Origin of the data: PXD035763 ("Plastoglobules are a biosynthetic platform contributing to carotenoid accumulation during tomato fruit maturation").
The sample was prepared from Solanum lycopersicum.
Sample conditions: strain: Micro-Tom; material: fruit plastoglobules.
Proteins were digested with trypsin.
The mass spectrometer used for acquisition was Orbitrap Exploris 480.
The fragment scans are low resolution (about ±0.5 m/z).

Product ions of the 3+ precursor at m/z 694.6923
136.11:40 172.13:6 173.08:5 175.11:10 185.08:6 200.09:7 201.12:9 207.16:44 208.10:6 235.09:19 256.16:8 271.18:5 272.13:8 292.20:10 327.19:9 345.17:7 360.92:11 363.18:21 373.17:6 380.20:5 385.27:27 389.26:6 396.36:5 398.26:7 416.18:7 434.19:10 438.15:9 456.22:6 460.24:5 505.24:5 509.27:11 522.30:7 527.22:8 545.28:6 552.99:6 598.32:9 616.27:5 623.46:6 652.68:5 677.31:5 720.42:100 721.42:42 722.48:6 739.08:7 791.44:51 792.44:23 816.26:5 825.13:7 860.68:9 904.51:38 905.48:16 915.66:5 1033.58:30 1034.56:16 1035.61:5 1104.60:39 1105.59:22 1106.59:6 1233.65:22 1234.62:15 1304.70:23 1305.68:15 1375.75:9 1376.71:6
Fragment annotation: {"175.11": "y1", "385.27": "y3", "522.30": "y4", "623.46": "y5", "720.42": "y6", "360.92": "y6 2+", "791.44": "y7", "396.36": "y7 2+", "904.51": "y8", "1033.58": "y9", "1104.60": "y10", "552.99": "y10 2+", "1233.65": "y11", "1304.70": "y12", "1375.75": "y13", "739.08": "y14 2+", "825.13": "y16 2+", "860.68": "y17 2+", "235.09": "b2", "363.18": "b3", "434.19": "b4", "505.24": "b5", "271.18": "y2-NH3", "915.66": "y18-H2O 2+", "345.17": "b3-H2O", "416.18": "b4-H2O", "207.16": "a2", "136.11": "immonium Y", "721.42": "y6 isotope", "792.44": "y7 isotope", "905.48": "y8 isotope", "1034.56": "y9 isotope", "1105.59": "y10 isotope", "1234.62": "y11 isotope", "1305.68": "y12 isotope", "1376.71": "y13 isotope"}
Peptide matches: {"AYQAATTAAEAELAPTHPIR": "99%"}
Mods: none
Precursor error: +0.4 ppm
Backbone bonds with an ion: 17 of 19
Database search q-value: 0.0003
Species: Solanum lycopersicum
Neutral mass: 2081.055 Da
Residues whose order the peaks leave open: A1-Y2, P18-I19